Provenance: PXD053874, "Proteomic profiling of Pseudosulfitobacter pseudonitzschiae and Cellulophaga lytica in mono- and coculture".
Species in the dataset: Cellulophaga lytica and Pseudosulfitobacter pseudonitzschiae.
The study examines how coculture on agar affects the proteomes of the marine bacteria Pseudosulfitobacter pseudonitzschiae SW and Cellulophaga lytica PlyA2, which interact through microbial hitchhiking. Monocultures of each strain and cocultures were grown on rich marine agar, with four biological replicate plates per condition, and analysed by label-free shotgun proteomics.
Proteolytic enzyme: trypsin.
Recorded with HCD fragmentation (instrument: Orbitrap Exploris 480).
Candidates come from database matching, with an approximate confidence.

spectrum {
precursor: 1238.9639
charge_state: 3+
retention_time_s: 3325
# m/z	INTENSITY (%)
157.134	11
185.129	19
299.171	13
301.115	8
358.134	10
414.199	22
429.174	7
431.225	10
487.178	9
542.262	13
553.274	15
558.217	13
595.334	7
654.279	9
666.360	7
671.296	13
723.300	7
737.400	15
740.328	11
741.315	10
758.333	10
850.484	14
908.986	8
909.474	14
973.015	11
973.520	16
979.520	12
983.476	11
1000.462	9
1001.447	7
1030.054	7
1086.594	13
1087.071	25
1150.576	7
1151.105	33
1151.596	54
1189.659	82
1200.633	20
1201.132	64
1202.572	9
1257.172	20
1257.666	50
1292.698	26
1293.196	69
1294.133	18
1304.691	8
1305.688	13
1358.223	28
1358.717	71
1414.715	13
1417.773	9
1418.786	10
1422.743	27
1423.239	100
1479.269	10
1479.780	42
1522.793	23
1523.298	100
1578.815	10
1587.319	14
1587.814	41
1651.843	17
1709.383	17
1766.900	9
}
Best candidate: IANDQESLEMALVENIQRQDLDPIEIALSYQR
Match confidence: 0.99
Molecular formula: C159H260N44O56S
Calculated monoisotopic mass: 3713.8571 Da
Precursor error: +3.4 ppm
Bond coverage: 23 of 31
Protein: ParB-like partition protein (Celly_0248, F0RH45)
Residues: 116-147
Residues whose order the peaks leave open: I1-A2, N15-I16, R18-D20, P23-I24, S29-R32
Assignments:
157.134 a2+
185.129 b2+
299.171 b3+
301.115 internal AND
358.134 internal NDQ
414.199 b4+
429.174 internal ANDQ
487.178 internal NDQE
542.262 b5+
553.274 y4+
595.334 y10++
654.279 b6-NH3+
666.360 y5+
671.296 b6+
737.400 y6+
740.328 b7-H2O+
741.315 b7-NH3+
758.333 b7+
850.484 y7+
908.986 y15++
973.015 y16++
973.520 y16++ 13C
979.520 y8+
1000.462 b9+
1086.594 y18++
1151.105 y19++
1189.659 y10+
1200.633 y20++
1257.172 y21++
1257.666 y21++ 13C
1292.698 y22++
1293.196 y22++ 13C
1304.691 y11+
1305.688 y11+ 13C
1358.223 y23++
1358.717 y23++ 13C
1414.715 b13+
1417.773 y12+
1418.786 y12+ 13C
1422.743 y24++
1479.269 y25++
1522.793 y26++
1578.815 y27-NH3++
1587.319 y27++
1587.814 y27++ 13C